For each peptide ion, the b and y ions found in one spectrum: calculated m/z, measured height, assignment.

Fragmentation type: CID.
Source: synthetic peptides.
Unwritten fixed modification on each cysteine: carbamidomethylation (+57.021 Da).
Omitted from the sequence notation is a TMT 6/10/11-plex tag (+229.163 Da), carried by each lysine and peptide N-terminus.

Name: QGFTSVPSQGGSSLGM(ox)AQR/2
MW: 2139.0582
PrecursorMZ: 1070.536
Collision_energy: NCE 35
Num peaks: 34
358.229 60 b1+
374.215 10 y3+
415.250 60 b2+
562.319 130 b3+
578.271 40 y5+
646.307 10 y13++
663.366 160 b4+
691.356 20 y6+
750.398 360 b5+
778.388 20 y7+
789.881 10 y16++
849.467 949 b6+
865.420 10 y8+
922.441 20 y9+
946.520 40 b7+
979.463 80 y10+
1033.552 50 b8+
1107.521 20 y11+
1161.610 70 b9+
1194.553 20 y12+
1218.632 40 b10+
1275.653 50 b11+
1291.606 999 y13+
1362.685 40 b12+
1390.674 80 y14+
1449.717 40 b13+
1477.706 120 y15+
1562.801 70 b14+
1578.754 90 y16+
1619.823 10 b15+
1725.823 60 y17+
1782.844 70 y18+
1837.895 10 b17+
1965.954 40 b18+

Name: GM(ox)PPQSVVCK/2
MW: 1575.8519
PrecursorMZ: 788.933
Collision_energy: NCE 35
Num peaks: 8
287.192 10 b1+
434.227 20 b2+
536.306 20 y2+
572.323 40 y8++
635.375 20 y3+
756.391 999 b5+
1046.587 10 y7+
1143.639 70 y8+

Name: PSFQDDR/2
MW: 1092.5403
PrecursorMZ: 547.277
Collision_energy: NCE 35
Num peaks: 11
175.119 170 y1+
290.146 549 y2+
405.173 10 y3+
414.255 30 b2+
533.231 30 y4+
561.323 30 b3+
680.300 10 y5+
689.382 50 b4+
767.332 10 y6+
804.409 999 b5+
919.436 230 b6+

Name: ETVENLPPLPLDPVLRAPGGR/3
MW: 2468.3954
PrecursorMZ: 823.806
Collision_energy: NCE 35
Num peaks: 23
359.213 20 b1+
386.215 30 y4+
457.252 40 y5+
460.260 20 b2+
461.783 999 y9++
559.329 30 b3+
624.365 30 y12++
688.371 50 b4+
729.433 20 y14++
777.959 210 y15++
802.414 140 b5+
891.523 50 y17++
915.498 210 b6+
922.558 90 y9+
956.044 20 y18++
1005.578 20 y19++
1007.083 10 b16++
1042.601 20 b17++
1056.102 50 y20++
1148.149 20 b20++
1222.688 20 b9+
1247.722 10 y12+
1547.852 130 b12+